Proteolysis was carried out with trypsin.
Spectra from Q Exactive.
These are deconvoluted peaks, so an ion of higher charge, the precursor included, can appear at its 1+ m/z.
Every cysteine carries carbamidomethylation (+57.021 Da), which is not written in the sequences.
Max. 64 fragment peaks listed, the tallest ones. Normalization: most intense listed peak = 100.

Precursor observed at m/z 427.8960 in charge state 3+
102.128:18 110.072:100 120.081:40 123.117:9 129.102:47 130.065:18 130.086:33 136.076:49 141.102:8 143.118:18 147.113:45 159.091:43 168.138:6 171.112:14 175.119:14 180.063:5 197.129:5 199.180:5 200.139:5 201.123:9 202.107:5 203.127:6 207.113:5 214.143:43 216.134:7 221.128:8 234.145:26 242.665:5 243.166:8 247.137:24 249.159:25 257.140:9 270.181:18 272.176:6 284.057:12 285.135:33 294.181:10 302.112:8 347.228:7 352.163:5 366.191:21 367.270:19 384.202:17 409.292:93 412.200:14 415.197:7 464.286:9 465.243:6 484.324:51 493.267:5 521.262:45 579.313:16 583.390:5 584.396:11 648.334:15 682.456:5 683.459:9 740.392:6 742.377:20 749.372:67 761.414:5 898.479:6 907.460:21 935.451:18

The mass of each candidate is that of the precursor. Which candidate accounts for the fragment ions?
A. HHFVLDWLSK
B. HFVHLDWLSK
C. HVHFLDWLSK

The answer is HFVHLDWLSK, option B. Looking at matched b and y ions, we get 8 for A, 11 for B and 8 for C.

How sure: high, 99%
What each peak is: 110.072 imm. H | 749.372 b6 | 129.102 y1-18 | 147.113 y1 | 521.262 b4 | 159.091 imm. W | 120.081 imm. F | 130.086 y1-17 | 285.135 b2 | 234.145 y2 | 366.191 b3-18 | 907.460 a7 | 935.451 b7 | 384.202 b3 | 648.334 y5 | 257.140 a2 | 201.123 internal LS | 302.112 internal DW | 216.134 y2-18 | 347.228 y3 | 415.197 internal LDW | 898.479 y7 | 465.243 internal VHLD | 761.414 y6 | 493.267 a4